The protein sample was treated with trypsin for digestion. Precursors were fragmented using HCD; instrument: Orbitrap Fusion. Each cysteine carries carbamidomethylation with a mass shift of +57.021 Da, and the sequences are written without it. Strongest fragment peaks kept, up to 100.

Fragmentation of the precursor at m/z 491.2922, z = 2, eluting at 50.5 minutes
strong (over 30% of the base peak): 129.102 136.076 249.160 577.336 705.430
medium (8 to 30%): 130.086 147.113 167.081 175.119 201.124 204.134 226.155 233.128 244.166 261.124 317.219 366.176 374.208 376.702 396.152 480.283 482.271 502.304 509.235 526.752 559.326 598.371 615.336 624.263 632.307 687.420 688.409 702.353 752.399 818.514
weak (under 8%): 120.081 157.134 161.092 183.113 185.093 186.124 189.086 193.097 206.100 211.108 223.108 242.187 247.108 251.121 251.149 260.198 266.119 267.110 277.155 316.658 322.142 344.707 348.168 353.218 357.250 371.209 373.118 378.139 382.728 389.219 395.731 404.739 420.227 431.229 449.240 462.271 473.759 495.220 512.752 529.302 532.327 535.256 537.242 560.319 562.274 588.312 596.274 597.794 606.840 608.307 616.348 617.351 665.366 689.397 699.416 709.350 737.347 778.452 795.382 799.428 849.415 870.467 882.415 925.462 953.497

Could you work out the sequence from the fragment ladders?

The precursor m/z of 491.2922 at charge 2+ translates to a neutral mass of 980.570 Da.

y-ion ladder, read starting at the C-terminus, from H2O plus a proton (19.018):
y1 147.113: +128.095 = K
y2 204.134: +57.021 = G
y3 317.219: +113.085 = L/I
y4 480.283: +163.064 = Y
y5 577.336: +97.053 = P
y6 705.430: +128.094 = K
y7 818.514: +113.084 = L/I
Beyond the last y ion, up to the whole peptide (MH+): 163.06 = Y

Beginning at a proton (1.007), read the b ions from the N-terminus:
b2 277.155: +276.148 = a gap that could be L/I + Y
b4 502.304: +225.149 = a gap that could be K + P
b5 665.366: +163.062 = Y
b6 778.452: +113.086 = L/I
From the last b ion to the whole peptide (MH+ - H2O): 185.11 = a gap that could be G + K

The peptide YIKPYLGK is the match, with a theoretical mass of 980.570 Da. The masses do not tell L from I, so that choice is not read from the ladders.

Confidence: 99%
Peak assignments: 129.102 is y1-H2O; 130.086 is y1-NH3; 136.076 is imm. Y; 147.113 is y1; 186.124 is y2-H2O; 204.134 is y2; 226.155 is int. KP; 233.128 is int. PY-CO; 242.187 is int. IK; 249.160 is a2; 261.124 is int. PY; 277.155 is b2; 317.219 is y3; 344.707 is y6-NH3++; 353.218 is y6++; 374.208 is int. PYL; 389.219 is int. KPY; 431.229 is int. PYLG; 462.271 is y4-H2O; 480.283 is y4; 502.304 is b4; 577.336 is y5; 665.366 is b5; 688.409 is y6-NH3; 705.430 is y6; 778.452 is b6; 818.514 is y7
Likely co-fragmented peptide: DIHEELPK (2+), giving 244.166 is y2; 357.250 is y3; 366.176 is b3; 495.220 is b4; 615.336 is y5; 624.263 is b5; 737.347 is b6; 752.399 is y6